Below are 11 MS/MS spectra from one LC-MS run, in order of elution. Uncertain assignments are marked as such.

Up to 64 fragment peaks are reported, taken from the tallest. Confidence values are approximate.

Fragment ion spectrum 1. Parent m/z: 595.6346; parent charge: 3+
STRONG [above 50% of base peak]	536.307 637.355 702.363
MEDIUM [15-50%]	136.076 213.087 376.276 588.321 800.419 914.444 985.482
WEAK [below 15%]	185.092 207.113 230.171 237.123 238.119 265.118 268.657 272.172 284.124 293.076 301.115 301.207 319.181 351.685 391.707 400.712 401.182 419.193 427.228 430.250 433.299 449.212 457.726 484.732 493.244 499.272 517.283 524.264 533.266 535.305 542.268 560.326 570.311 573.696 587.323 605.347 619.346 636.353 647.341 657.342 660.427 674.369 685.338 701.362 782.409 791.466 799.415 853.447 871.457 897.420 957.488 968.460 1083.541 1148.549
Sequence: [+229.1629]-AESANPDAYTC[+57.0215]K[+229.1629], confident
Modifications: a TMT 6/10/11-plex tag on the N-terminus, carbamidomethylation on C11 and a TMT 6/10/11-plex tag on K12 | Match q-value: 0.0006 | Specificity: one end was not made by the enzyme
Marked peaks:
376.276,y1
536.307,y2
268.657,y2++
637.355,y3
319.181,y3++
800.419,y4
400.712,y4++
871.457,y5
1083.541,y7
542.268,y7++
301.207,b1
430.250,b2
517.283,b3
588.321,b4
702.363,b5
799.415,b6
914.444,b7
985.482,b8
1148.549,b9
619.346,y3-H2O
782.409,y4-H2O
391.707,y4-H2O++
853.447,y5-H2O
427.228,y5-H2O++
533.266,y7-H2O++
499.272,b3-H2O
570.311,b4-H2O
685.338,b5-NH3
897.420,b7-NH3
968.460,b8-NH3
560.326,a4
674.369,a5
957.488,a8
185.092,int(PD-CO)
213.087,int(PD)
237.123,int(YT-CO)
265.118,int(YT)
284.124,int(PDA)
136.076,imm. Y
230.171,cleaved tag

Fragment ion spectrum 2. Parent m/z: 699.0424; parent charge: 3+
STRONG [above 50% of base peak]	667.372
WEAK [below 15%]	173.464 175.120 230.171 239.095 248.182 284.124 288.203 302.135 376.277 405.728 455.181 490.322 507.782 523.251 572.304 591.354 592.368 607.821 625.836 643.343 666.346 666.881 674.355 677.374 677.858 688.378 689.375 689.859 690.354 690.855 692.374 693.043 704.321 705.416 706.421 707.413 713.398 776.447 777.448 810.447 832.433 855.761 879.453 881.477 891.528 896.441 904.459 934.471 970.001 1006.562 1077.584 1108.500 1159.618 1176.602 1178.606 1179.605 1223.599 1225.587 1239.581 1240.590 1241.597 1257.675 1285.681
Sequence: [+229.1629]-RYPAPAEEAAPPAAADLR, probable
Modifications: a TMT 6/10/11-plex tag on the N-terminus | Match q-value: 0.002 | Specificity: one end was not made by the enzyme
Marked peaks:
175.120,y1
288.203,y2
713.398,y7
810.447,y8
405.728,y8++
881.477,y9
689.859,y14++
507.782,b7++
572.304,b8++
607.821,b9++
1285.681,b10
643.343,b10++
904.459,b16++
1257.675,a10
693.043,p-H2O+++
523.251,int(PPAAAD)
230.171,cleaved tag

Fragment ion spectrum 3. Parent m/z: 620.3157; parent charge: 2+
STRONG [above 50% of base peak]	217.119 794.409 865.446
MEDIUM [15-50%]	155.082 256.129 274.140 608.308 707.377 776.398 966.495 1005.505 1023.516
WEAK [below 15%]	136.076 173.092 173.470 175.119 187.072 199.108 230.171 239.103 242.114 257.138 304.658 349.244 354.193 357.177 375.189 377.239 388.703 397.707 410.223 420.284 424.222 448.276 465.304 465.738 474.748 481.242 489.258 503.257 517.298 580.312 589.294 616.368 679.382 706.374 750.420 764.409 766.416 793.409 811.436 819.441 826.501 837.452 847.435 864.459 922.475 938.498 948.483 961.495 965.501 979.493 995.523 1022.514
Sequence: [+229.1629]-FAC[+57.0215]VSATGPT, confident
Modifications: a TMT 6/10/11-plex tag on the N-terminus and carbamidomethylation on C3 | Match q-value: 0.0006 | Specificity: one end was not made by the enzyme
Marked peaks:
217.119,y2
274.140,y3
375.189,y4
377.239,b1
448.276,b2
608.308,b3
707.377,b4
794.409,b5
865.446,b6
966.495,b7
1023.516,b8
199.108,y2-H2O
256.129,y3-H2O
357.177,y4-H2O
776.398,b5-H2O
847.435,b6-H2O
948.483,b7-H2O
1005.505,b8-H2O
349.244,a1
420.284,a2
580.312,a3
679.382,a4
766.416,a5
837.452,a6
938.498,a7
995.523,a8
155.082,int(GP)
173.092,int(AT)
230.171,cleaved tag

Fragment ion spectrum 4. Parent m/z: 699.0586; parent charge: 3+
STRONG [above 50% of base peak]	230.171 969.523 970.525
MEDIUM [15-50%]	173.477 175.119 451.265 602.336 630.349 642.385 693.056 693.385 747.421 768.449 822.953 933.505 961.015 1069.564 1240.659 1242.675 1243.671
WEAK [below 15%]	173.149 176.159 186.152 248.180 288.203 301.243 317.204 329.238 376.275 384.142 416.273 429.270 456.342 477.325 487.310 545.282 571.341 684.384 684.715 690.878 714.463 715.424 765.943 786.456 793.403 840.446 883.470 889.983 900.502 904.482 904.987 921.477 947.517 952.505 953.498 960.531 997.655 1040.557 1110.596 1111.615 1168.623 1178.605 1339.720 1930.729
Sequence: [+229.1629]-SVADLANTNK[+229.1629]D[+57.0215]YLR, likely
Marked peaks:
175.119,y1
288.203,y2
451.265,y3
690.878,y9++
747.421,y10++
840.446,y12++
889.983,y13++
317.204,b1
416.273,b2
487.310,b3
602.336,b4
715.424,b5
786.456,b6
900.502,b7
822.953,b11++
904.482,b12++
961.015,b13++
768.449,b6-H2O
883.470,b7-NH3
952.505,b13-NH3++
693.056,p-H2O+++
693.385,p-NH3+++
230.171,cleaved tag
904.987,b12++ M+1

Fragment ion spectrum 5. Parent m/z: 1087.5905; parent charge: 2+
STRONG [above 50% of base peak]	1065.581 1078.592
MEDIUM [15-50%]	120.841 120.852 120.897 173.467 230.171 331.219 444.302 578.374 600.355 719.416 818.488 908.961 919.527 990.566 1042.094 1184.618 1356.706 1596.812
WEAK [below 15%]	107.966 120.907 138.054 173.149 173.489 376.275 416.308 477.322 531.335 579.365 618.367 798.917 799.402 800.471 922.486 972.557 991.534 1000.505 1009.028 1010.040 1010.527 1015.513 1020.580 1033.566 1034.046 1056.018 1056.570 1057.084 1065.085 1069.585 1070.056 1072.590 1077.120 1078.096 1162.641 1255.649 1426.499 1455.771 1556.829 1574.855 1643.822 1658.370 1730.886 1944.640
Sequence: [+229.1629]-TISSTVTAPC[+57.0215]VLDTTK[+229.1629] with a sodium ion in place of a proton (+21.982 Da) (unlocalised), probable
Marked peaks:
376.275,y1
477.322,y2
578.374,y3
1184.618,y8
1255.649,y9
1356.706,y10
1455.771,y11
1556.829,y12
1730.886,y14
922.486,y15++
331.219,b1
444.302,b2
531.335,b3
618.367,b4
719.416,b5
818.488,b6
919.527,b7
990.566,b8
1596.812,b13
600.355,b4-H2O
800.471,b6-H2O
972.557,b8-H2O
416.308,a2
1078.592,p-H2O++
230.171,cleaved tag

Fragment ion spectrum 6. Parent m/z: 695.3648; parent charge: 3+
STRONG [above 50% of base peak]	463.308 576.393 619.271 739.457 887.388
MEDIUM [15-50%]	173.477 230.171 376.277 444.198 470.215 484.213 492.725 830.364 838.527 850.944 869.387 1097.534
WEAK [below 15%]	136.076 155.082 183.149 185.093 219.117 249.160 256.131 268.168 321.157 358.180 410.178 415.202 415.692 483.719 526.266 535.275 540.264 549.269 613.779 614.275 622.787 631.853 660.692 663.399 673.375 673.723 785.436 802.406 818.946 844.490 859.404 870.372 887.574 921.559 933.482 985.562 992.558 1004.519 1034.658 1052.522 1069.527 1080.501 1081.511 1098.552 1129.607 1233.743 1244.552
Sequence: [+229.1629]-NC[+57.0215]DPNGPLM[+15.9949]VYISK[+229.1629] selected as M+2, confident
Modifications: a TMT 6/10/11-plex tag on the N-terminus, carbamidomethylation on C2, oxidation on M9 and a TMT 6/10/11-plex tag on K14 | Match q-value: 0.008
Marked peaks:
376.277,y1
463.308,y2
576.393,y3
739.457,y4
838.527,y5
985.562,y6
619.271,b3
830.364,b5
887.388,b6
1097.534,b8
1244.552,b9
921.559,y6-CH4SO
869.387,b6-H2O
870.372,b6-NH3
1080.501,b8-NH3
1069.527,a8
155.082,int(GP)
268.168,int(GPL)
358.180,int(PLM[+15.9949])
410.178,int(M[+15.9949]VY)
415.202,int(GPLM[+15.9949])
136.076,imm. Y
230.171,cleaved tag
1081.511,b8-NH3 M+1

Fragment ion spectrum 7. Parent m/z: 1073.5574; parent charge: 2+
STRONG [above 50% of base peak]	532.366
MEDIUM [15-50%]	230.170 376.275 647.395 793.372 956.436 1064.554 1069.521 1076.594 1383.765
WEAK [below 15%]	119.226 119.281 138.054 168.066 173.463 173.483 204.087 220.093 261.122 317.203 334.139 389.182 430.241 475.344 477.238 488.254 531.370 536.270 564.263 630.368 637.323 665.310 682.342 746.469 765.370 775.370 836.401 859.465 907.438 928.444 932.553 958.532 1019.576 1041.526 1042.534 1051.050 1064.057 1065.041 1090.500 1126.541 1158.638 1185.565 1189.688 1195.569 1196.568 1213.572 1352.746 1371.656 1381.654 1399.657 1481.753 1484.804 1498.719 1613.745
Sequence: [+229.1629]-SC[+57.0215]STQYLGSWVN[+0.9840]GVK[+229.1629] selected as M+1, probable
Modifications: a TMT 6/10/11-plex tag on the N-terminus, carbamidomethylation on C2, deamidation on N12 and a TMT 6/10/11-plex tag on K15
Marked peaks:
376.275,y1
475.344,y2
532.366,y3
647.395,y4
746.469,y5
932.553,y6
1019.576,y7
1076.594,y8
1189.688,y9
1352.746,y10
317.203,b1
477.238,b2
564.263,b3
665.310,b4
793.372,b5
956.436,b6
1069.521,b7
1126.541,b8
1213.572,b9
1399.657,b10
1498.719,b11
1613.745,b12
630.368,y4-NH3
775.370,b5-H2O
1195.569,b9-H2O
1381.654,b10-H2O
536.270,a3
637.323,a4
928.444,a6
1041.526,a7
1371.656,a10
1064.057,p-H2O++
1064.554,p-NH3++
230.170,cleaved tag
1042.534,a7 M+1
1196.568,b9-H2O M+1

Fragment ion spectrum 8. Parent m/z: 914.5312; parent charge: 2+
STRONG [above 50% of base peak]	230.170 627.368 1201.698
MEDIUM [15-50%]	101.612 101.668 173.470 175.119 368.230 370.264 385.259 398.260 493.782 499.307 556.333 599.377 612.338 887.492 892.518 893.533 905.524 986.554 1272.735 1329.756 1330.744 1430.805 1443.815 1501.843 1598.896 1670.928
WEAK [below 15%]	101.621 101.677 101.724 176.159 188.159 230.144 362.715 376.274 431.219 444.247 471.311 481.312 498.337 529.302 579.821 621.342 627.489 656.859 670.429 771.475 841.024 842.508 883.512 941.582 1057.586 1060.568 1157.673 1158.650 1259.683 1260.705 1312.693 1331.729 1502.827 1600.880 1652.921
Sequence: [+229.1629]-PATGAPYVATTALPIR, confident
Modifications: a TMT 6/10/11-plex tag on the N-terminus | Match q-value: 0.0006 | Specificity: one end was not made by the enzyme
Marked peaks:
175.119,y1
385.259,y3
498.337,y4
670.429,y6
771.475,y7
842.508,y8
941.582,y9
1201.698,y11
1272.735,y12
1329.756,y13
1430.805,y14
1501.843,y15
398.260,b2
499.307,b3
556.333,b4
627.368,b5
887.492,b7
986.554,b8
1057.586,b9
1158.650,b10
1259.683,b11
1330.744,b12
1443.815,b13
368.230,y3-NH3
481.312,y4-NH3
656.859,y13-NH3++
1312.693,b12-H2O
370.264,a2
471.311,a3
599.377,a5
905.524,p-H2O++
230.170,cleaved tag

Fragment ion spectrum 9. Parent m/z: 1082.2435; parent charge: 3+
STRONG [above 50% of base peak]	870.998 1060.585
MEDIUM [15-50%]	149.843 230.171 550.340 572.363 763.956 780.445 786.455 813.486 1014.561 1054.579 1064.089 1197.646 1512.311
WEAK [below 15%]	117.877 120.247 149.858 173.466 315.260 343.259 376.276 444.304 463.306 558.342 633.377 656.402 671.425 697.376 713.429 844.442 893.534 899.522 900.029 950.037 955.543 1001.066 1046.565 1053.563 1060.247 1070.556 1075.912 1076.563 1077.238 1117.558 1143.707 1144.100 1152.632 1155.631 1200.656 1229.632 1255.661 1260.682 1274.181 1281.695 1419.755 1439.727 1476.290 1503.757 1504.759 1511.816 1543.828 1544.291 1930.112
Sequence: [+229.1629]-ITNIDK[+229.1629]PANTVDGTEVC[+57.0215]LFM[+15.9949]SSK[+229.1629] selected as M+1, confident
Modifications: a TMT 6/10/11-plex tag on the N-terminus, a TMT 6/10/11-plex tag on K6, carbamidomethylation on C17, oxidation on M20 and a TMT 6/10/11-plex tag on K23 | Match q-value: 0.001
Marked peaks:
376.276,y1
463.306,y2
550.340,y3
697.376,y4
844.442,y5
1117.558,y7
1503.757,y11
1229.632,y18++
343.259,b1
444.304,b2
558.342,b3
671.425,b4
786.455,b5
1143.707,b6
572.363,b6++
656.402,b8++
713.429,b9++
763.956,b10++
813.486,b11++
870.998,b12++
899.522,b13++
950.037,b14++
1014.561,b15++
1064.089,b16++
1144.100,b17++
1200.656,b18++
1274.181,b19++
633.377,y4-CH4SO
780.445,y5-CH4SO
893.534,y6-CH4SO
1053.563,y7-CH4SO
1152.632,y8-CH4SO
1197.646,y18-CH4SO++
315.260,a1
1060.585,p-CH4SO+++
1075.912,p-H2O+++
230.171,cleaved tag
900.029,b13++ M+1
1504.759,y11 M+1

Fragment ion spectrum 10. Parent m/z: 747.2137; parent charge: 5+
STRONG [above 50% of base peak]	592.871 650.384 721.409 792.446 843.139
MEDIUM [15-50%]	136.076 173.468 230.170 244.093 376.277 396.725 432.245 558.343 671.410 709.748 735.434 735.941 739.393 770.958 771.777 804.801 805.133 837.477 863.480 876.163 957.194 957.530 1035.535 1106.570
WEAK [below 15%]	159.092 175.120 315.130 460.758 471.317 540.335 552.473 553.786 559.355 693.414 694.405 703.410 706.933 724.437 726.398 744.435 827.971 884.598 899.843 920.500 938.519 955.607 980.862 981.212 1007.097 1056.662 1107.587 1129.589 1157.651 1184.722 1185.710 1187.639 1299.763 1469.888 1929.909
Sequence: [+229.1629]-LGASYAAGDAVDVWDK[+229.1629]NAGLN[+0.9840]GATAAAK[+229.1629]PLR, confident
Modifications: a TMT 6/10/11-plex tag on the N-terminus, a TMT 6/10/11-plex tag on K16, deamidation on N21 and a TMT 6/10/11-plex tag on K28 | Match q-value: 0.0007
Marked peaks:
175.120,y1
884.598,y6
955.607,y7
1056.662,y8
1184.722,y10
592.871,y10++
1299.763,y11
650.384,y11++
706.933,y12++
1469.888,y13
735.434,y13++
770.958,y14++
827.971,y15++
671.410,y16+++
709.748,y17+++
771.777,y18+++
804.801,y19+++
843.139,y20+++
876.163,y21+++
899.843,y22+++
957.194,y24+++
980.862,y25+++
471.317,b3
558.343,b4
721.409,b5
792.446,b6
863.480,b7
920.500,b8
1035.535,b9
1106.570,b10
540.335,b4-H2O
703.410,b5-H2O
1187.639,b11-H2O
693.414,a5
244.093,int(AGD)
315.130,int(AAGD)
136.076,imm. Y
159.092,imm. W
230.170,cleaved tag
735.941,y13++ M+1
805.133,y19+++ M+1
957.530,y24+++ M+1

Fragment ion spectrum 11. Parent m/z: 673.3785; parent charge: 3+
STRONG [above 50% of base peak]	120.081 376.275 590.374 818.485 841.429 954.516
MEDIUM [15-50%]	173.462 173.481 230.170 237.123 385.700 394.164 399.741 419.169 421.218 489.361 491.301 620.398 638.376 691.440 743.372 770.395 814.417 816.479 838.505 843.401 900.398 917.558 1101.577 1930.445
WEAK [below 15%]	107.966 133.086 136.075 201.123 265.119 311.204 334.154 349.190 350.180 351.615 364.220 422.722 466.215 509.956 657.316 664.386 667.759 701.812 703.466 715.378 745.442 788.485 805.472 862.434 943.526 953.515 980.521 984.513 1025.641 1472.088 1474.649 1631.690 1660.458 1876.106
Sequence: [+229.1629]-NEPEAALFVN[+0.9840]LVDK[+229.1629], probable
Modifications: a TMT 6/10/11-plex tag on the N-terminus, deamidation on N10 and a TMT 6/10/11-plex tag on K14
Marked peaks:
376.275,y1
491.301,y2
590.374,y3
703.466,y4
818.485,y5
917.558,y6
770.395,b5
841.429,b6
954.516,b7
1101.577,b8
120.081,imm. F
230.170,cleaved tag

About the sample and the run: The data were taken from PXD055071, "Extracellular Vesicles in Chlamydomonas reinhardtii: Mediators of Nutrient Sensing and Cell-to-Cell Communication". Sampled organism(s): Chlamydomonas reinhardtii. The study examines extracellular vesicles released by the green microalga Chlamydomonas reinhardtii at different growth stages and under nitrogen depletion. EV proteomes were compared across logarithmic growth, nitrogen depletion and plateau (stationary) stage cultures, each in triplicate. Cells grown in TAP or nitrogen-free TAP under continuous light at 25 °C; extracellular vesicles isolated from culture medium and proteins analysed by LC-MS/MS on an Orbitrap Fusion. Conditions of this sample: material: extracellular vesicles from culture medium. The proteins underwent trypsin digestion. Setup: Orbitrap Fusion, HCD.